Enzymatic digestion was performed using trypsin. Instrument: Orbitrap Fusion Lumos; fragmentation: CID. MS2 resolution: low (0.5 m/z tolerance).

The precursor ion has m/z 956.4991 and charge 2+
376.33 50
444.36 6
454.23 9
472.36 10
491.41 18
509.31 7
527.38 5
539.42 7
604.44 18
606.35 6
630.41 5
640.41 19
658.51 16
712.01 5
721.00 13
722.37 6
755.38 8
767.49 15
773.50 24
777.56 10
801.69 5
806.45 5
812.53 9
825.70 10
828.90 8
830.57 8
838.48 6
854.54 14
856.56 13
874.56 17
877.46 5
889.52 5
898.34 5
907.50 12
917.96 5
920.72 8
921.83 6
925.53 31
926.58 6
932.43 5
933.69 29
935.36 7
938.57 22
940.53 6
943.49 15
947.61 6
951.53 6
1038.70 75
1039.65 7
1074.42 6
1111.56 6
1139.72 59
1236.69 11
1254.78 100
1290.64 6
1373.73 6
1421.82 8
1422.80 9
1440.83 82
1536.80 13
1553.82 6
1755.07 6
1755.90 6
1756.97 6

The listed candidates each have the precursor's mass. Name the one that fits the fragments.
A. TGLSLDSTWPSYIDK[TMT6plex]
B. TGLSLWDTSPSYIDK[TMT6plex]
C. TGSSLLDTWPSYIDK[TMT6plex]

B (TGLSLWDTSPSYIDK[TMT6plex]). Count of matched b and y ions: 14 for A, 20 for B and 9 for C.

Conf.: firm
Fragment matches: 376.33 -> y1; 444.36 -> a5; 454.23 -> b5-H2O; 472.36 -> b5; 491.41 -> y2; 604.44 -> y3; 630.41 -> a6; 640.41 -> b6-H2O; 658.51 -> b6; 721.00 -> y10 2+; 755.38 -> b7-H2O; 767.49 -> y4; 773.50 -> b7; 777.56 -> y11 2+; 854.54 -> y5; 856.56 -> b8-H2O; 874.56 -> b8; 933.69 -> y6-H2O; 943.49 -> b9-H2O; 947.61 -> p-H2O 2+; 951.53 -> y6; 1038.70 -> y7; 1039.65 -> y7 13C; 1139.72 -> y8; 1236.69 -> y9-H2O; 1254.78 -> y9; 1290.64 -> b12-H2O; 1421.82 -> b13; 1422.80 -> y10-H2O; 1440.83 -> y10; 1536.80 -> b14; 1553.82 -> y11